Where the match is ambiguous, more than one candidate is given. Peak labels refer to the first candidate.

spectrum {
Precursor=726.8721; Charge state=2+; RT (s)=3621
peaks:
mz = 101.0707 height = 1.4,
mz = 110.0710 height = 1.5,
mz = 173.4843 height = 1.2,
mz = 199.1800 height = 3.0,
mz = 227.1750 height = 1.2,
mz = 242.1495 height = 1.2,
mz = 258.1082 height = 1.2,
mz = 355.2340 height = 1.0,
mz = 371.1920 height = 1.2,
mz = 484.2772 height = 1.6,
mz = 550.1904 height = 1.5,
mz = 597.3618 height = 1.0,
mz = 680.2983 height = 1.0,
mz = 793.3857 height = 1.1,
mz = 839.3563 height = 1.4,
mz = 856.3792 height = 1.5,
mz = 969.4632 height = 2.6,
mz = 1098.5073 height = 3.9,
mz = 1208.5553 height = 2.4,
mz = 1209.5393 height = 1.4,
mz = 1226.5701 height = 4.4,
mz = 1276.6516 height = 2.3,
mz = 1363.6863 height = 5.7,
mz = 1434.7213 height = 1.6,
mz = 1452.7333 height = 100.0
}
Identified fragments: 856.3792 is y8 | 969.4632 is y9 +L | 1098.5073 is y10 +E | 1226.5701 is y11 +Q | 227.1750 is b2 +LL | 355.2340 is b3 +Q | 484.2772 is b4 +E | 597.3618 is b5 +L | 1276.6516 is b11 | 1363.6863 is b12 +S | 839.3563 is y8-NH3 | 1208.5553 is y11-H2O | 1209.5393 is y11-NH3 | 199.1800 is a2 | 1452.7333 is parent | 371.1920 is internal LQE | 101.0707 is immonium Q | 110.0710 is immonium H
Candidate peptides: {"LLQELQGEDHISA": 0.99}
Mods: none
Molecular formula: C62H101N17O23
Precursor error: +2.8 ppm
Bond coverage: 6 of 12
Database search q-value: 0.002
Measured neutral mass: 1451.730 Da
Stretches of unproven order: Q6-I11

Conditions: The sample material stems from Homo sapiens. The sample: run type: fraction series; strain: SK-N-MC expressing HLA-A*02:01; material: cells; health: Ewing sarcoma; treatment: untreated; extract: HLA class I peptides (bb7.2 immunoprecipitation); fraction: 9. No enzymatic digestion preceded the measurement of these peptides. Mass spectrometer used: Orbitrap Fusion.